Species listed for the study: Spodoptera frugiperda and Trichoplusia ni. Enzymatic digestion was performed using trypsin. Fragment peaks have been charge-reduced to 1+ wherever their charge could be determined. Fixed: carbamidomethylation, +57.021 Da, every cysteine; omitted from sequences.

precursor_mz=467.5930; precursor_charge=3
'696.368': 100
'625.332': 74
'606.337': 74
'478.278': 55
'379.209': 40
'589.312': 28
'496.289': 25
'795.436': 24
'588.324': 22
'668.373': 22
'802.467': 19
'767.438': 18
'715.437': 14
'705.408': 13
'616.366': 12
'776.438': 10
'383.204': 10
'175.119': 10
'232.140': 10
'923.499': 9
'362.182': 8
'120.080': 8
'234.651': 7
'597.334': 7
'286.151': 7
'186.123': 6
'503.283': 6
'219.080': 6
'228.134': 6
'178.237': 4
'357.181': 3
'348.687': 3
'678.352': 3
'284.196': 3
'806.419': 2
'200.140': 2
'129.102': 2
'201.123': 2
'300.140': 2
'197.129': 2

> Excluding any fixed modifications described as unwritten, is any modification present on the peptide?
Yes, list deamidation on Q5.

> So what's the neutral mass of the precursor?
1399.757 Da, obtained as 3 × (m/z − 1.00728).

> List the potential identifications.
REPIQ(deam)AVQVFGR (prob. 99%)

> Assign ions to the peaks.
y1 +R 175.119 | y2 +G 232.140 | y3 +F 379.209 | y4 +V 478.278 | y5 +Q 606.337 | y6 +V 705.408 | y7 +A 776.438 | b2 +RE 286.151 | b3 +P 383.204 | b4 +I 496.289 | b5 +Q(deam) 625.332 | b6 +A 696.368 | b6++ 348.687 | b7 +V 795.436 | b8 +Q 923.499 | y3-NH3 362.182 | y5-NH3 589.312 | b6-H2O 678.352 | a5 597.334 | a6 668.373 | a7 767.438 | internal VQ-CO 200.140 | internal VQ 228.134 | F immonium 120.080

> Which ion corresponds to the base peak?
Ion b6 is the peak at m/z 696.368: the first 6 residues (REPIQA), charge 1+.

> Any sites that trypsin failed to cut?
1 in total, after R1.

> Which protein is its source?
Small ribosomal subunit protein uS9 (RpS16, Q95V31, Spodoptera frugiperda), residues 9 to 20; number of other genes with the same peptide: 2.